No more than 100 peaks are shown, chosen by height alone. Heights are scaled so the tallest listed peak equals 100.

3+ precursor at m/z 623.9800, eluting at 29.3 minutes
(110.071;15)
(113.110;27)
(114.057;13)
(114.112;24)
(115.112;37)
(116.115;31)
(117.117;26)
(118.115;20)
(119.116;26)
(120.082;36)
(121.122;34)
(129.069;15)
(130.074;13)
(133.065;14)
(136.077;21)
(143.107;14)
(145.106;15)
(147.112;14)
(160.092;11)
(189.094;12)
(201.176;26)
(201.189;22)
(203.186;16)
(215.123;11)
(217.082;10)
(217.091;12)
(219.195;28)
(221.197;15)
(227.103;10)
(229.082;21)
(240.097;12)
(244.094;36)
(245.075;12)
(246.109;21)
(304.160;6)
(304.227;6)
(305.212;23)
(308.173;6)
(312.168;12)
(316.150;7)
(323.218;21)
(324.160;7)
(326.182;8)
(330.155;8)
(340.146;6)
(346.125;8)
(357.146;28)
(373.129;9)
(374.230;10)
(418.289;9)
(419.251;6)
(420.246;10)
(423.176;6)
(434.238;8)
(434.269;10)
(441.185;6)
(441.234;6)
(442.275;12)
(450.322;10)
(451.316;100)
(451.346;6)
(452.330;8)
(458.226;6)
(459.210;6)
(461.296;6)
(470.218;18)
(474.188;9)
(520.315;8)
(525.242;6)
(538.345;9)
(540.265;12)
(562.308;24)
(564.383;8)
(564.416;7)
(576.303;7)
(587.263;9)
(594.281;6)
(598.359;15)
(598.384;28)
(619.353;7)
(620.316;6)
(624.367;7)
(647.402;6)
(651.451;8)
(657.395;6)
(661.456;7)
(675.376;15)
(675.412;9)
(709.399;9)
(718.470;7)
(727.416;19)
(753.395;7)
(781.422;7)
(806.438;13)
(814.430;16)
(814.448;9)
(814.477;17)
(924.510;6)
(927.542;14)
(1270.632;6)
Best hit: (ac)-ADQLTDEQISEFK(itraq8)
Certainty: very strong
Modified residues: acetylation on the N-terminus and an iTRAQ 8-plex tag on K13; Molecular formula: C74[13C]7H128N19[15N]O30; Matched intensity: 36%; Cleavages seen: 8 of 12; Stretches of unproven order: A1-D2, T5-Q8
Explained peaks: reporter (113.11); reporter (114.11); reporter (115.11); reporter (116.12); reporter (117.12); reporter (118.12); reporter (119.12); reporter (121.12); b2 (229.08); tag ion (305.21); int(TDE) (346.13); b3 (357.15); y1 (451.32); int(DQLT) (458.23); int(LTDE) (459.21); b4 (470.22); y2 (598.38); y3 (727.42); y4 (814.45); y5 (927.54)

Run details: Species sampled: Arachis hypogaea. The peptides result from digestion with trypsin. For these measurements the instrument was TripleTOF 5600.